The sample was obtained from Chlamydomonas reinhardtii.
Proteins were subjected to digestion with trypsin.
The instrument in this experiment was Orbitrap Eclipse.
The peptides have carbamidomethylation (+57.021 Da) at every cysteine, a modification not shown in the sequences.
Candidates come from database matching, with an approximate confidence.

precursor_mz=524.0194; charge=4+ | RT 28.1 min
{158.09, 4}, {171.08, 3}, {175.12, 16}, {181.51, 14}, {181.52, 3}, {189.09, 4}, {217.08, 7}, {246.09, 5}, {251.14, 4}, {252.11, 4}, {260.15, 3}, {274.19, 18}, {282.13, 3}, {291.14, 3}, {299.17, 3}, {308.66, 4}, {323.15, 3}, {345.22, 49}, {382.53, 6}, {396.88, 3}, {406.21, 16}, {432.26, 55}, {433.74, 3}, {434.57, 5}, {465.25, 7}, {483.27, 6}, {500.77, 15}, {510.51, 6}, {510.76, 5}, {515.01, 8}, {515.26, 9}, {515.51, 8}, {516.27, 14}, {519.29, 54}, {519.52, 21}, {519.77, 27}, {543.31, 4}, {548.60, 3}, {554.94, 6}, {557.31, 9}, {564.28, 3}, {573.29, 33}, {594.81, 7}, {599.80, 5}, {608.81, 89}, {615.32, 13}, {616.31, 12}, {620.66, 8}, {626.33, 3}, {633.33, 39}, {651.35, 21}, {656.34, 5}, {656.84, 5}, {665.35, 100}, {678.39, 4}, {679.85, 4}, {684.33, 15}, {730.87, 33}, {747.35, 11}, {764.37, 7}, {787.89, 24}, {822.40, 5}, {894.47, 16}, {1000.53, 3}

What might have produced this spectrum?
TDGPKANPLHNALMNSSAVR (0.99)

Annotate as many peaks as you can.
b13(2+) = 665.35 | b12(2+) = 608.81 | y4 = 432.26 | y5 = 519.29 | y3 = 345.22 | y6 = 633.33 | b14(2+) = 730.87 | b11(2+) = 573.29 | p-NH3(4+) = 519.77 | b15(2+) = 787.89 | p-H2O(4+) = 519.52 | y2 = 274.19 | b9 = 894.47 | y1 = 175.12 | b12(3+) = 406.21 | b7 = 684.33 | b10(2+) = 516.27 | y6-H2O = 615.32 | y6-NH3 = 616.31 | y7-NH3 = 747.35 | y7 = 764.37 | b2 = 217.08 | b11(3+) = 382.53 | b12-H2O(2+) = 599.80 | y12(2+) = 656.84 | b16-H2O(2+) = 822.40 | b13-H2O(2+) = 656.34 | internal MN = 246.09 | y6-NH3(2+) = 308.66 | y5-H2O(2+) = 251.14 | internal HN = 252.11 | a2 = 189.09 | y1-NH3 = 158.09 | y5(2+) = 260.15 | y18(3+) = 626.33 | internal HNA = 323.15 | b11-H2O(2+) = 564.28 | internal NAL = 299.17

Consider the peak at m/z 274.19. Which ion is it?
Identity of m/z 274.19: y2 - the last 2 residues (VR), charge 1+.

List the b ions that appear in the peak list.
b2, b7, b9, b10, b11, b12, b13, b14 and b15.